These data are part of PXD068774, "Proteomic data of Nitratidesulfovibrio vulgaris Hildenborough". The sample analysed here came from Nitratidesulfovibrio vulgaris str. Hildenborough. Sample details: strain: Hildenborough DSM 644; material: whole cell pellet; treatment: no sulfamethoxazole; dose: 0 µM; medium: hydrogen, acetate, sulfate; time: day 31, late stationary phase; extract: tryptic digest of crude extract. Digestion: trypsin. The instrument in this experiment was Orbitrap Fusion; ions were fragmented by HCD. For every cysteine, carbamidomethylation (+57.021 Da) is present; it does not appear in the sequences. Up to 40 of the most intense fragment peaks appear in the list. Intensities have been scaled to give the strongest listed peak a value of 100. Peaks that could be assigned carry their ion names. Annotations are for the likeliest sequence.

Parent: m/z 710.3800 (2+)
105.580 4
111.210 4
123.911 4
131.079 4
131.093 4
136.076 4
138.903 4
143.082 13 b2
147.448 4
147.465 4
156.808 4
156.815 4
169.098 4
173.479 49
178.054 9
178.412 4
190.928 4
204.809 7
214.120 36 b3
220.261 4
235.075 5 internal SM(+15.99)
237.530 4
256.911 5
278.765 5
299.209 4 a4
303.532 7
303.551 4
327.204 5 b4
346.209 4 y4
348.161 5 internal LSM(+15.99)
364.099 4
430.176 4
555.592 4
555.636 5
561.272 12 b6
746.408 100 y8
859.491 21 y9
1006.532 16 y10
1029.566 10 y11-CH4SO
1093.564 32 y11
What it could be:
* AAALSM(+15.99)IPTTTGAAK, probability 0.99
PTMs: oxidation on M6 | Elemental formula: C60H106N16O21S | Theoretical neutral mass: 1418.7439 Da | Precursor mass error: +1.1 ppm | Share of listed intensity explained: 61% | Bond coverage: 7 of 14 | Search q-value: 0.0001 | Protein's organism: Nitratidesulfovibrio vulgaris | Observed mass: 1418.745 Da | Residues the ladder does not order: P8-T11, G12-K15